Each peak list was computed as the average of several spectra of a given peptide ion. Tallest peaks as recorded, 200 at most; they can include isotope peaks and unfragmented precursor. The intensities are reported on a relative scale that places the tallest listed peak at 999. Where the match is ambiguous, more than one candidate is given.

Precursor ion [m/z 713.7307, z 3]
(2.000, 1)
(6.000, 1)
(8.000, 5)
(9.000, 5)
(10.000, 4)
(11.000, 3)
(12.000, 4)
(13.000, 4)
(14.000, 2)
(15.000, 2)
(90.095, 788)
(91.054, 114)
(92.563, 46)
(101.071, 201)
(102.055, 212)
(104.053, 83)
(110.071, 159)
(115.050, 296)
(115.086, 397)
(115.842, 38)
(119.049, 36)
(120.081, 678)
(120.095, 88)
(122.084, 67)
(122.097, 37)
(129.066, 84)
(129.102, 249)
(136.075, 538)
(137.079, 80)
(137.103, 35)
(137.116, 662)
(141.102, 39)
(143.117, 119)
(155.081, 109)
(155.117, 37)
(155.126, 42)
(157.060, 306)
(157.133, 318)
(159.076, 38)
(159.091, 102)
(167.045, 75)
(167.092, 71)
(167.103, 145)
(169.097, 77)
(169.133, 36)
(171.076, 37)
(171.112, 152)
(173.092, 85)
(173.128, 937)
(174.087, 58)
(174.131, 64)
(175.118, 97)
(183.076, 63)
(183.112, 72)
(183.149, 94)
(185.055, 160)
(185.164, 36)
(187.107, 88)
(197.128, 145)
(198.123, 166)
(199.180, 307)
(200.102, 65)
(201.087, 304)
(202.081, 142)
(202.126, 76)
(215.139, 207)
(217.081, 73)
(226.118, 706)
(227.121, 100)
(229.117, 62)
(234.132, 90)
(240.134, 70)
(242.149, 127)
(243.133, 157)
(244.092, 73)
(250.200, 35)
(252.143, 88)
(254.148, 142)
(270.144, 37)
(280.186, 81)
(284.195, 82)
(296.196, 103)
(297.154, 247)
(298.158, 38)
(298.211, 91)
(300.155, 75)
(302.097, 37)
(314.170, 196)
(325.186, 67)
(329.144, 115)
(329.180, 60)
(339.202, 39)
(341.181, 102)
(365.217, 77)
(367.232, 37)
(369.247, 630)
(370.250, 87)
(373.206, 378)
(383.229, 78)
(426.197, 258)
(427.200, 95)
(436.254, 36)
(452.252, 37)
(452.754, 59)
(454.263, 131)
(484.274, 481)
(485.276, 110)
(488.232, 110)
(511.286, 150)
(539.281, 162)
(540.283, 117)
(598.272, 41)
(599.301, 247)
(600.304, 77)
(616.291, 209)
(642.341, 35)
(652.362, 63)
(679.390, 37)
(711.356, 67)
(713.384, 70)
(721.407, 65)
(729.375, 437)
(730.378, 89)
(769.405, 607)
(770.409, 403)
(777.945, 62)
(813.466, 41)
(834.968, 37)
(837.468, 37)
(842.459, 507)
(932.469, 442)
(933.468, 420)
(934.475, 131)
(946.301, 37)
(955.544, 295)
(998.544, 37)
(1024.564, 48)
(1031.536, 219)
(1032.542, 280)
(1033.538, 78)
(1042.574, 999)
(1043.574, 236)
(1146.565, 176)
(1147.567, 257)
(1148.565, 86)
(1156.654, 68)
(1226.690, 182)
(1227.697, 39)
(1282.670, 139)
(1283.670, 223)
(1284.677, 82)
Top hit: GVAEGYK[Label:13C(6)15N(2)]SLAISLILQDTSR[Label:13C(6)15N(4)]
Reliability: 0.90
PTMs: a heavy SILAC label on K7 and a heavy SILAC label on R20
Formula: C81[13C]12H157N19[15N]6O31
Theoretical neutral mass: 2138.1702 Da
Explained intensity: 22%
Backbone bonds with an ion: 8 of 19
Protein's organism: Escherichia coli
Fragment ions: 1042.574 [y_9], 136.075 [immonium Y], 842.459 [y_7], 729.375 [y_6], 373.206 [y_3], 955.544 [y_8], 129.102 [a_2], 1043.574 [y_9 13C], 102.055 [immonium E], 616.291 [y_5], 101.071 [immonium Q], 1226.690 [y_11], 254.148 [y_2-H2O], 488.232 [y_4], 298.211 [internal LAI], 730.378 [y_6 13C], 187.107 [y_3++], 137.079 [immonium Y 13C], 300.155 [internal VAE], 1024.564 [y_9-H2O], 1227.697 [y_11 13C]

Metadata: Origin (species): Escherichia coli. These are HCD spectra.